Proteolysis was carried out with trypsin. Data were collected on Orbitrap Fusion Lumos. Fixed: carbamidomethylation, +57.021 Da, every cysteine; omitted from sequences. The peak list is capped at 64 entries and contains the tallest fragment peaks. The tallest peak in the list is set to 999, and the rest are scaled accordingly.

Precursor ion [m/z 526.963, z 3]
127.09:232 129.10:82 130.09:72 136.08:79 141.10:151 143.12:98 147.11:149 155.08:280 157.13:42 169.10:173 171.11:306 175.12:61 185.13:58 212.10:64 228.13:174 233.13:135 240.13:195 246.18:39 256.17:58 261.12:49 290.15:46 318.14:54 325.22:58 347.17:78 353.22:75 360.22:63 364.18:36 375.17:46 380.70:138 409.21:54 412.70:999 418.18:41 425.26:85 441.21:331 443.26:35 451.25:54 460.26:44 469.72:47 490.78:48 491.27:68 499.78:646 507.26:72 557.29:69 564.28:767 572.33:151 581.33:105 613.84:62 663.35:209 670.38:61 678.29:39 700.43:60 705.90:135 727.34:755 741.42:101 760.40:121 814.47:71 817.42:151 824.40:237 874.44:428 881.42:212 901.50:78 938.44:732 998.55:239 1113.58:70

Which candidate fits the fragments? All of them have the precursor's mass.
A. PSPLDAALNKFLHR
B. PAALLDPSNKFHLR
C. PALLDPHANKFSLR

Answer: B
Matched b and y ions stand at 6 for A, 19 for B and 4 for C.

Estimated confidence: 99%
Explained peaks:
- y1 +R, 175.12
- y3 +HL, 425.26
- y4 +F, 572.33
- y5 +K, 700.43
- y6 +N, 814.47
- y7 +S, 901.50
- y7^2+, 451.25
- y8 +P, 998.55
- y8^2+, 499.78
- y9 +D, 1113.58
- y9^2+, 557.29
- y10^2+ +L, 613.84
- y11^2+ +L, 670.38
- y12^2+ +A, 705.90
- y13^2+ +A, 741.42
- b2 +PA, 169.10
- b3 +A, 240.13
- b4 +L, 353.22
- b6 +LD, 581.33
- y8-18^2+, 490.78
- y8-17^2+, 491.27
- a2, 141.10
- a4, 325.22
- internal-AAL, 256.17